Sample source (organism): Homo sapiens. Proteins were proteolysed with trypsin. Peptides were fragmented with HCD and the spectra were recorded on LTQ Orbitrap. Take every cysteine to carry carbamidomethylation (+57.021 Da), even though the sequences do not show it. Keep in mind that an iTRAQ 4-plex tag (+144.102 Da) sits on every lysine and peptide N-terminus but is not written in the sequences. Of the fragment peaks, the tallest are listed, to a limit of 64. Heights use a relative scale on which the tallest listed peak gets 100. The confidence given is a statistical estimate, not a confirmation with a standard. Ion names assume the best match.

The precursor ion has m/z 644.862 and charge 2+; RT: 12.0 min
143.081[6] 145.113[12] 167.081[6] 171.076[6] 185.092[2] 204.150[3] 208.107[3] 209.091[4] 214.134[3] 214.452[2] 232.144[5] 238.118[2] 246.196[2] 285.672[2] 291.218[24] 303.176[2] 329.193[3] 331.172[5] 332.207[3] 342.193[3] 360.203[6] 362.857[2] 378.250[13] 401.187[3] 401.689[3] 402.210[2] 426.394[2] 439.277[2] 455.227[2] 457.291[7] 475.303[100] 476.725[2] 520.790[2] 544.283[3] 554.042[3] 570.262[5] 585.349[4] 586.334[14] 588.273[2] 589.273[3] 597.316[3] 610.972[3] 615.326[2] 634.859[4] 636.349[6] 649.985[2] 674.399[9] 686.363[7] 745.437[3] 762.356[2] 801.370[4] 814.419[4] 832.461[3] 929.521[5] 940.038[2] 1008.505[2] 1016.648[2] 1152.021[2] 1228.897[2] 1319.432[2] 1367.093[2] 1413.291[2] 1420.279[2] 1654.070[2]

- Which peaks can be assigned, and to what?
  291.218 [y1 +K] | 378.250 [y2 +S] | 475.303 [y3 +P] | 674.399 [y5 +AQ] | 745.437 [y6 +A] | 832.461 [y7 +S] | 929.521 [y8 +P] | 232.144 [b1 +S] | 360.203 [b2 +Q] | 544.283 [b4 +PS] | 615.326 [b5 +A] | 686.363 [b6 +A] | 814.419 [b7 +Q] | 457.291 [y3-H2O] | 585.349 [y4-H2O] | 586.334 [y4-NH3] | 329.193 [y5-NH3++] | 520.790 [y9-NH3++] | 342.193 [b2-H2O] | 597.316 [b5-H2O] | 204.150 [a1] | 332.207 [a2] | 636.349 [precursor-NH3++] | 143.081 [int(AA)] | 167.081 [int(PS-H2O)] | 185.092 [int(PS)] | 455.227 [int(PSAAQ)]

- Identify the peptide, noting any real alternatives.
  * SQPSAAQPSK 0.99

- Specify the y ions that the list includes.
  y1, y2, y3, y5, y6, y7 and y8.